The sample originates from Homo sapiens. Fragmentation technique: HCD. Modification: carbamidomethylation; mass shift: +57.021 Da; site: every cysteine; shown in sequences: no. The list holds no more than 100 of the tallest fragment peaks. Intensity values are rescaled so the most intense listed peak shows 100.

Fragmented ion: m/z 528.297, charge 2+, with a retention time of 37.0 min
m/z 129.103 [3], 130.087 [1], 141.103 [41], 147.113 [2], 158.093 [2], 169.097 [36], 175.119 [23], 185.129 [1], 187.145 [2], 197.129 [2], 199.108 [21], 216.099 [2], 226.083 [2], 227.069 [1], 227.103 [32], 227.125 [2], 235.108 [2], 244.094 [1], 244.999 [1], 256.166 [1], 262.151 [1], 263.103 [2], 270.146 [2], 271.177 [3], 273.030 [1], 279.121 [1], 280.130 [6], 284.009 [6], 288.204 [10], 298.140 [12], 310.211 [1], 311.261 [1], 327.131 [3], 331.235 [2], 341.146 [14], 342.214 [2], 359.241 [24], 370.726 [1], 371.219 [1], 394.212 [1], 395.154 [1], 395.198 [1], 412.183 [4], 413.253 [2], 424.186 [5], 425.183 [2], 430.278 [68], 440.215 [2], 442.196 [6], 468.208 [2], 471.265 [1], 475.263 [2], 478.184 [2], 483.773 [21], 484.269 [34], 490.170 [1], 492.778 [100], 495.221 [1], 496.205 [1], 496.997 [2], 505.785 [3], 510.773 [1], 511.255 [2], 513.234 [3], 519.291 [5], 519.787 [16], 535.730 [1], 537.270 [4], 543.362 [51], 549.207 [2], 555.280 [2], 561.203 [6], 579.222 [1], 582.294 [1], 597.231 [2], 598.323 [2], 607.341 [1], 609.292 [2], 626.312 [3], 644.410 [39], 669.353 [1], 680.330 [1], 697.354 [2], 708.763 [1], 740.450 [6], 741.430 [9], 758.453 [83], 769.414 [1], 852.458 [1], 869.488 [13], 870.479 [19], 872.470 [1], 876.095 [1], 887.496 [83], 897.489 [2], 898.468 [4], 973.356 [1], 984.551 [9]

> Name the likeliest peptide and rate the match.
{"APENTLAAIR": "99%"}

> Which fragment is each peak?
492.78  y9++
887.50  y8
758.45  y7
430.28  y4
543.36  y5
141.10  a2
644.41  y6
169.10  b2
484.27  y9-NH3++
227.10  internal PE
359.24  y3
175.12  y1
199.11  internal PE-CO
483.77  y9-H2O++
519.79  prec-NH3++
341.15  internal PEN
869.49  y8-H2O
298.14  b3
288.20  y2
741.43  y7-NH3
984.55  y9
280.13  b3-H2O
442.20  internal PENT
519.29  prec-H2O++
412.18  b4
271.18  y2-NH3
513.23  b5
626.31  b6
270.15  a3
598.32  a6
413.25  y4-NH3
216.10  internal NT
697.35  b7
609.29  b6-NH3
555.28  internal PENTL
158.09  y1-NH3
226.08  internal EN-H2O
342.21  y3-NH3
496.21  b5-NH3
244.09  internal EN
370.73  y7-H2O++
680.33  b7-NH3
395.15  b4-NH3
256.17  internal LAA
495.22  b5-H2O
185.13  internal LA
371.22  y7-NH3++

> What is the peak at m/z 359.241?
The ion observed at m/z 359.241 is y3. It represents the last 3 residues (AIR), charge 1+.

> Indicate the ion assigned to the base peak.
Identity of m/z 492.778: y9++ - the last 9 residues (PENTLAAIR), charge 2+.

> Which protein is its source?
Glycerophosphodiester phosphodiesterase 1 (GDE1, Q9NZC3), residues 77 to 86.